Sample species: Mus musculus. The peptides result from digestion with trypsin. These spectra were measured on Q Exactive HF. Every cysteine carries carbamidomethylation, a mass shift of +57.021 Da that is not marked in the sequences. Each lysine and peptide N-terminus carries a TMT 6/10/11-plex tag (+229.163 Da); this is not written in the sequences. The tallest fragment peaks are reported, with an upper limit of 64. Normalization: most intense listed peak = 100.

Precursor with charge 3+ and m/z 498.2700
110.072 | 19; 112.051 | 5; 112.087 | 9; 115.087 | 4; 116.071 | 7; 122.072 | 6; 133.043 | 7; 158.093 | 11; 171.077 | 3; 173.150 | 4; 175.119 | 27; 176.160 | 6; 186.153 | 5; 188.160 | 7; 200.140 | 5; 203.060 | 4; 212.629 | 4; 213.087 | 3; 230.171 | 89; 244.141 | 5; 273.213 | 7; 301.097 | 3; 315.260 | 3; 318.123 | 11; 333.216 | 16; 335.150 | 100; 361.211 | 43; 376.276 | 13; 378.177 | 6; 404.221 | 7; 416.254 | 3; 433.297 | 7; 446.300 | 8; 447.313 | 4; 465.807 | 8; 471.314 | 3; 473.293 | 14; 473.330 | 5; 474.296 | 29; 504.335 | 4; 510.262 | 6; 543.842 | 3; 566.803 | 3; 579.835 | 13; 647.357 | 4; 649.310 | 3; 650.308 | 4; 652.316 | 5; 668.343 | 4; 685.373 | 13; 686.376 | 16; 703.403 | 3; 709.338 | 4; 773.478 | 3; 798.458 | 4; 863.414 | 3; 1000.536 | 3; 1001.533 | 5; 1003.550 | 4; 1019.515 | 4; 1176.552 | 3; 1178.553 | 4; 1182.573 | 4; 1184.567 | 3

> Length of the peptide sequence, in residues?
It has 8 residues.

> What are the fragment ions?
y2 = 335.15; whole tag = 230.17; b1 = 361.21; b2 = 474.30; y1 = 175.12; a1 = 333.22; b4 = 686.38; internal DK = 473.29; b6^2+ = 579.84; internal PDKD = 685.37; y2-17 = 318.12; y1-17 = 158.09; immonium R-17 = 112.09; a2 = 446.30; immonium C(cam) = 133.04; y4^2+ = 404.22; y6^2+ = 510.26; y6 = 1019.52; internal PD = 213.09; y7^2+ = 566.80

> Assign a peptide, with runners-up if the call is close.
MLPDKDCR - 90%